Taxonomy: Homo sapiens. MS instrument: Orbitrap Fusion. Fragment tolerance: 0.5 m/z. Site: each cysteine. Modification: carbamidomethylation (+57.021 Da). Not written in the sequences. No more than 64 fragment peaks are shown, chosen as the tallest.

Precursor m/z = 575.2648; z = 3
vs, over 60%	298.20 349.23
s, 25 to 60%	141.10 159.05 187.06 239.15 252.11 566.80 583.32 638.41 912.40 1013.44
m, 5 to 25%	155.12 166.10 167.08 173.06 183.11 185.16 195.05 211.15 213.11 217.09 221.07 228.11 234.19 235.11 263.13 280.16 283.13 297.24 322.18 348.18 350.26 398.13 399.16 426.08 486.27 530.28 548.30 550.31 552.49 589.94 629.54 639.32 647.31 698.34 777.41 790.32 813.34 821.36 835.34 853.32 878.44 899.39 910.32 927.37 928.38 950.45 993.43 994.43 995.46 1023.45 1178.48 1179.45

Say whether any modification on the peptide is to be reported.
Yes - a heavy SILAC label on K15.

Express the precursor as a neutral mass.
The m/z less the proton mass (1.00728), all multiplied by 3, is 1722.773 Da.

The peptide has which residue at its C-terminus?
K, lysine.

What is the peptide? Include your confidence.
GEFDPGQDTYQHPPK(+8)
Confidence: 0.99

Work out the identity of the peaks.
155.12 (y1), 159.05 (a2), 187.06 (b2), 234.19 (y2-H2O), 235.11 (y2-NH3), 252.11 (y2), 349.23 (y3), 350.26 (y3 iso1), 426.08 (y11³⁺), 486.27 (y4), 589.94 (y10²⁺), 638.41 (y11²⁺), 777.41 (y6), 878.44 (y7), 993.43 (y8), 994.43 (y8 iso1), 1178.48 (y10), 1179.45 (y10 iso1)

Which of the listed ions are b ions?
b2.

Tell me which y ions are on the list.
y1, y2, y3, y4, y6, y7, y8, y10 and y11.